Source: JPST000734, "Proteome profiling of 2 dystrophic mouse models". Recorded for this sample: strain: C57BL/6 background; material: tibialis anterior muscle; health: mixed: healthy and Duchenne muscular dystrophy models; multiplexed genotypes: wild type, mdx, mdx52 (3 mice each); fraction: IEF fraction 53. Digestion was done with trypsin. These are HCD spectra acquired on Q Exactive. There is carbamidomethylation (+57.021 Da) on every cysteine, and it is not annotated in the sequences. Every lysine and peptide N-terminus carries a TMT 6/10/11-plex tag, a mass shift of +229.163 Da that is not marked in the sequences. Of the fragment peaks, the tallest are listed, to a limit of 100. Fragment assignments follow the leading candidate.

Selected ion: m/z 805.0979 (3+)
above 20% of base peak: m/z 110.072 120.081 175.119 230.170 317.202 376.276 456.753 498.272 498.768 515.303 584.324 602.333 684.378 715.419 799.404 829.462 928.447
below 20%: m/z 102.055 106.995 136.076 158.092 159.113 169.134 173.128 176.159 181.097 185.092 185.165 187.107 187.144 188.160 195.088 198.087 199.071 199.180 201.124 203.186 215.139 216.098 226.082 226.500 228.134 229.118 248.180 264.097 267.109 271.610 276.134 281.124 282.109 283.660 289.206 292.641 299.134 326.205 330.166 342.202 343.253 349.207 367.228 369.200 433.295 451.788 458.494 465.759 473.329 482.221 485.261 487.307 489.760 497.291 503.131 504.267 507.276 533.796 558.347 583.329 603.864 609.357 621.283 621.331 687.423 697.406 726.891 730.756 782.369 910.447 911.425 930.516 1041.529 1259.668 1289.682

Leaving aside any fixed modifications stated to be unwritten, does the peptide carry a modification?
No, none.

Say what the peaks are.
| m/z | ion |
|---|---|
| 175.119 | y1 |
| 369.200 | y3 |
| 583.329 | y5 |
| 684.378 | y6 |
| 799.404 | y7 |
| 928.447 | y8 |
| 1041.529 | y9 |
| 317.202 | b1 |
| 515.303 | b3 |
| 602.333 | b4 |
| 715.419 | b5 |
| 829.462 | b6 |
| 930.516 | b7 |
| 1259.668 | b10 |
| 158.092 | y1-NH3 |
| 911.425 | y8-NH3 |
| 497.291 | b3-H2O |
| 584.324 | b4-H2O |
| 697.406 | b5-H2O |
| 289.206 | a1 |
| 487.307 | a3 |
| 687.423 | a5 |
| 173.128 | int. SI-CO |
| 187.144 | int. TL-CO |
| 195.088 | int. GH |
| 198.087 | int. NT-H2O |
| 201.124 | int. SI |
| 215.139 | int. TL |
| 216.098 | int. NT |
| 228.134 | int. IN |
| 229.118 | int. LD |
| 330.166 | int. TLD |
| 342.202 | int. LDI |
| 102.055 | imm. E |
| 110.072 | imm. H |
| 230.170 | intact tag |

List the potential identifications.
SPTSINTTLDILEDTTLGHR (confident, 99%)